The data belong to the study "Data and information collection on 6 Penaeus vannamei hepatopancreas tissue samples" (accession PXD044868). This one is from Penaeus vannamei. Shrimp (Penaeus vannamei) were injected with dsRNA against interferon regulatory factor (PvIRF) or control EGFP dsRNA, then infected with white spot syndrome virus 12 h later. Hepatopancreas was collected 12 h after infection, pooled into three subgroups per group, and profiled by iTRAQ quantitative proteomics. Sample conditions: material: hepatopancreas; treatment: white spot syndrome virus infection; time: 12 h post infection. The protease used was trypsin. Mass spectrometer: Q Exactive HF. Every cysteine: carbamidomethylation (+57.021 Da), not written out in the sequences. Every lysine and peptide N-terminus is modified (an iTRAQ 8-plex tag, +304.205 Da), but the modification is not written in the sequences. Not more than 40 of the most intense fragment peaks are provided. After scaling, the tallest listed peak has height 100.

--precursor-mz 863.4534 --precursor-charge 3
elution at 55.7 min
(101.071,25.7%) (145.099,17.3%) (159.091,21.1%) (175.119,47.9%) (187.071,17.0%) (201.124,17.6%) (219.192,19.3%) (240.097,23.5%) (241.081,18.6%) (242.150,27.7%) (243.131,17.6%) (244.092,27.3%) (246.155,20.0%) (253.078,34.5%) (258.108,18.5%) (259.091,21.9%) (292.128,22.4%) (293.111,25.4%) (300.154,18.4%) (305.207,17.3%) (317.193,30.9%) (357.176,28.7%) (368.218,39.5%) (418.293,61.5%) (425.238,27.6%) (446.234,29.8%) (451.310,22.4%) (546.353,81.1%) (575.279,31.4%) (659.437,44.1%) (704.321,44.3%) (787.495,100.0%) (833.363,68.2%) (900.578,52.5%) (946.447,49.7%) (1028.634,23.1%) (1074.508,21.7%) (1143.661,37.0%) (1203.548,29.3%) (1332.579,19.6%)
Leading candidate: LQLQIQDLEEQLEEEEAAR
Estimated probability: 0.99
PTMs: only the fixed ones | Elemental formula: C103[13C]7H182N29[15N]O41 | Monoisotopic mass: 2587.3284 Da | Share of listed intensity explained: 77% | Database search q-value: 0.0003 | Protein's organism: Penaeus vannamei
Annotated peaks:
(101.071,25.7%)(Q immonium) (145.099,17.3%)(unassigned) (159.091,21.1%)(unassigned) (175.119,47.9%)(y1) (187.071,17.0%)(unassigned) (201.124,17.6%)(unassigned) (219.192,19.3%)(unassigned) (240.097,23.5%)(EQ-H2O internal) (241.081,18.6%)(EE-H2O internal) (242.150,27.7%)(QL internal) (243.131,17.6%)(LE internal) (244.092,27.3%)(QD internal) (246.155,20.0%)(y2) (253.078,34.5%)(unassigned) (258.108,18.5%)(EQ internal) (259.091,21.9%)(EE internal) (292.128,22.4%)(unassigned) (293.111,25.4%)(unassigned) (300.154,18.4%)(unassigned) (305.207,17.3%)(unassigned) (317.193,30.9%)(y3) (357.176,28.7%)(IQD internal) (368.218,39.5%)(unassigned) (418.293,61.5%)(b1) (425.238,27.6%)(unassigned) (446.234,29.8%)(y4) (451.310,22.4%)(unassigned) (546.353,81.1%)(b2) (575.279,31.4%)(y5) (659.437,44.1%)(b3) (704.321,44.3%)(y6) (787.495,100.0%)(b4) (833.363,68.2%)(y7) (900.578,52.5%)(b5) (946.447,49.7%)(y8) (1028.634,23.1%)(b6) (1074.508,21.7%)(y9) (1143.661,37.0%)(b7) (1203.548,29.3%)(y10) (1332.579,19.6%)(y11)